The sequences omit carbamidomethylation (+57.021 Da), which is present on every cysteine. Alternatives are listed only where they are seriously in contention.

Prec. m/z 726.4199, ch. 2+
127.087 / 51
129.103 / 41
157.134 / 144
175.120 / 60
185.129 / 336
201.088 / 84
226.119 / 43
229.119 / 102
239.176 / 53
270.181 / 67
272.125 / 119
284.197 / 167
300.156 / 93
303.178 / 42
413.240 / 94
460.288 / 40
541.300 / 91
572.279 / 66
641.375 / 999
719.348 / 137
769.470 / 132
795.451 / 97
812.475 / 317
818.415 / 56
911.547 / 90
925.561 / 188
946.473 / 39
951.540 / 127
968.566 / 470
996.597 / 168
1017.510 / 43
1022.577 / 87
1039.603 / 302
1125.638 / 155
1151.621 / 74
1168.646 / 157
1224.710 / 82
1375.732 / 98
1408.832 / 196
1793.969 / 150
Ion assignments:
a2 157.134
y1 175.120
b2 185.129
int. EA 201.088
int. PAG 226.119
int. VE 229.119
b3 284.197
int. VEA 300.156
y3 303.178
b4 413.240
b6 541.300
y7 641.375
y8-NH3 795.451
y8 812.475
y9 911.547
y10-NH3 951.540
y10 968.566
y11-NH3 1022.577
y11 1039.603
y12-NH3 1151.621
y12 1168.646
Top candidate: ALVEAGVK[+43.0058]PAGLGAR
ID confidence: 90%
Theoretical neutral mass: 1450.8256 Da; Backbone bonds with an ion: 9 of 14; Precursor neutral mass: 1450.825 Da

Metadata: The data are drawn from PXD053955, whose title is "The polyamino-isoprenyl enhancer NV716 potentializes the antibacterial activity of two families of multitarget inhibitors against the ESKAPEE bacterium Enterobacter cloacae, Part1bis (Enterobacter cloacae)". organism=Enterobacter cloacae. Proteolysis was carried out with trypsin. The instrument used was Q Exactive Plus. Peaks come from MaxQuant's processed lists, in which most multiply charged fragments are given as 1+.